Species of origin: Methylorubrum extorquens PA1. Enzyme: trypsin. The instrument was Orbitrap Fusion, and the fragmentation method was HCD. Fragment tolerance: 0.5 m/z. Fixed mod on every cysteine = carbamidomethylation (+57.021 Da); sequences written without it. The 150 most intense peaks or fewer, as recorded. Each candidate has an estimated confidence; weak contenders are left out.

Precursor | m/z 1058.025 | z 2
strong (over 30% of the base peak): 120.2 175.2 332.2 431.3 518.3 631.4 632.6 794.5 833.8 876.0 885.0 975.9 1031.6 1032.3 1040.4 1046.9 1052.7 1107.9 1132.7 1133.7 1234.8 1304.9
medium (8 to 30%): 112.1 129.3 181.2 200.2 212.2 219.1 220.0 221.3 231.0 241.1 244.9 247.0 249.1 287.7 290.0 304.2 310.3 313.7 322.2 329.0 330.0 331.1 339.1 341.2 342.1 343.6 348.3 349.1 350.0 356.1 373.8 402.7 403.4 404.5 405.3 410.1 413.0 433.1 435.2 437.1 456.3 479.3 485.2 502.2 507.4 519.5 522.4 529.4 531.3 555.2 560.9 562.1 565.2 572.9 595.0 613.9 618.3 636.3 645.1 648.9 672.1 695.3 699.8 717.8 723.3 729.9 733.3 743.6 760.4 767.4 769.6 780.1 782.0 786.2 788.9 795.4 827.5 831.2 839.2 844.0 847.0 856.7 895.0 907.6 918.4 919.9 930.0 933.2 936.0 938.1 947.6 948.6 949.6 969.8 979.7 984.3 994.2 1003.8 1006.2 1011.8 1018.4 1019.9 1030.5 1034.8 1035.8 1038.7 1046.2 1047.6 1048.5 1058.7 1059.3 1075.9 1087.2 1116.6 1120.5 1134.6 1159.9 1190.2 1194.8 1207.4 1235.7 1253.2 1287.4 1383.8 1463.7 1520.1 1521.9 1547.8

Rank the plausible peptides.
VFTTFGNDTPQLYLDIDR
Certainty: 99%

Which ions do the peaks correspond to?
120.2 [F immonium]; 175.2 [y1]; 219.1 [a2]; 348.3 [b3]; 403.4 [y3]; 431.3 [b4-18]; 518.3 [y4]; 519.5 [y4 M+1]; 631.4 [y5]; 767.4 [b7]; 794.5 [y6]; 795.4 [y6 M+1]; 833.8 [y14^2]; 907.6 [y7]; 1132.7 [y9]; 1133.7 [y9 M+1]

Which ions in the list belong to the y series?
y1, y3, y4, y5, y6, y7, y9 and y14.

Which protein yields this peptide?
Efflux pump membrane transporter (BK022_01270, A0A1S1PAG3), residues 724 to 741 (shared; other genes: 1).

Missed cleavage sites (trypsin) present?
Missed cleavages: none.